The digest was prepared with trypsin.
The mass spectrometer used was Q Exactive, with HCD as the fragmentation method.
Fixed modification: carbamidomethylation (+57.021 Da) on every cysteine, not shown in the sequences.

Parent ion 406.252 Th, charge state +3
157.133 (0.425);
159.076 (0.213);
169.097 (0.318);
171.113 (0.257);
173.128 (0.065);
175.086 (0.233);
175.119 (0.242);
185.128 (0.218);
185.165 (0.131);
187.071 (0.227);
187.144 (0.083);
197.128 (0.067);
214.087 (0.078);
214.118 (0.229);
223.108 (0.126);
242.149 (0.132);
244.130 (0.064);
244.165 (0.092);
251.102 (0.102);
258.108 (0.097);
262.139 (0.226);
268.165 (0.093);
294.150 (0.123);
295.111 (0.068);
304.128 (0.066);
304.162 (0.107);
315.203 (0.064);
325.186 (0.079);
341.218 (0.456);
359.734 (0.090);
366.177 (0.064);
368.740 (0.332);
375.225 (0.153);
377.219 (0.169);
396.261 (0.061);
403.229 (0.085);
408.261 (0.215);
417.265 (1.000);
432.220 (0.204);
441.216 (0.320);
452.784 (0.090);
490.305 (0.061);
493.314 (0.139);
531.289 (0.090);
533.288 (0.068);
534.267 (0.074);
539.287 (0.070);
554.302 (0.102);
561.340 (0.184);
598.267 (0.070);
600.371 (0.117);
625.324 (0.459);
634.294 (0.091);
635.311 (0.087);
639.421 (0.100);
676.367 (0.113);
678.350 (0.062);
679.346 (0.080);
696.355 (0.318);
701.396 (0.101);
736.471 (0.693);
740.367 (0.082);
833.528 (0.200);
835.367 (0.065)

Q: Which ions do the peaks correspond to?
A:
mz,ion
244.165,y2 +PK
341.218,y3 +P
171.113,y3++
639.421,y6 +AVK
736.471,y7 +P
368.740,y7++
833.528,y8 +P
417.265,y8++
452.784,y9++ +A
214.118,b3 +AAA
242.149,internal AAV
268.165,internal VAP
396.261,internal PAVK
493.314,internal PPAVK

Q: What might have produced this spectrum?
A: AAAVAPPAVKPPK (0.99)

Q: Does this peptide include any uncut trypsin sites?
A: No missed cleavages.